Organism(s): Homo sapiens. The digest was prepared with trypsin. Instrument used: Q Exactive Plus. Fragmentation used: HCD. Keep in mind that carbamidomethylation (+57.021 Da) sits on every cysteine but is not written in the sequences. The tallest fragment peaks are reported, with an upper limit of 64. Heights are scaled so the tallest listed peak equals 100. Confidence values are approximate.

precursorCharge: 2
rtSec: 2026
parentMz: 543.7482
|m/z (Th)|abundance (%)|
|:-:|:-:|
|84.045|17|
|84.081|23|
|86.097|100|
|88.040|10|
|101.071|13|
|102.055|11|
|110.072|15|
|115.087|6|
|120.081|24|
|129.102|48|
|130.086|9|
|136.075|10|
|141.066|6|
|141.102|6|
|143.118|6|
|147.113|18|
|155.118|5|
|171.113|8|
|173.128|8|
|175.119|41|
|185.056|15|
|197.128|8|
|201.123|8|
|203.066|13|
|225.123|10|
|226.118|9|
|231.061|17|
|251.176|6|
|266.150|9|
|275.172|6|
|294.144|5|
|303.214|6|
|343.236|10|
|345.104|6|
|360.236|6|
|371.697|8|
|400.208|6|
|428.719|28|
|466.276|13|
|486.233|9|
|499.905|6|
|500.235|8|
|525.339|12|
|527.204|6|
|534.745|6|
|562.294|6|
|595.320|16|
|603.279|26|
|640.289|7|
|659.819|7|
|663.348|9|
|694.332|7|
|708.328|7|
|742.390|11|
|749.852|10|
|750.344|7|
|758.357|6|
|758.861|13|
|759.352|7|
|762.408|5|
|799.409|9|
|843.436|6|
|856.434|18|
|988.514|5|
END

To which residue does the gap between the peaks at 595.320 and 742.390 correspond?
A difference of 147.070 is observed; it matches phenylalanine (F), residue mass 147.068.

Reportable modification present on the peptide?
No, there is none to report.

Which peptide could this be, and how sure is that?
DDGGFEYKR - high

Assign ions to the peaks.
mz,ion
175.119,y1
303.214,y2
466.276,y3
595.320,y4
742.390,y5
371.697,y5^2
799.409,y6
400.208,y6^2
856.434,y7
428.719,y7^2
486.233,y8^2
231.061,b2
345.104,b4
88.040,a1
203.066,a2
534.745,precursor-H2O^2
84.045,imm. E-H2O
84.081,imm. K-NH3
102.055,imm. E
120.081,imm. F
136.075,imm. Y

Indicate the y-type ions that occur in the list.
y1, y2, y3, y4, y5, y6, y7 and y8.

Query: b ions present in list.
b2 and b4.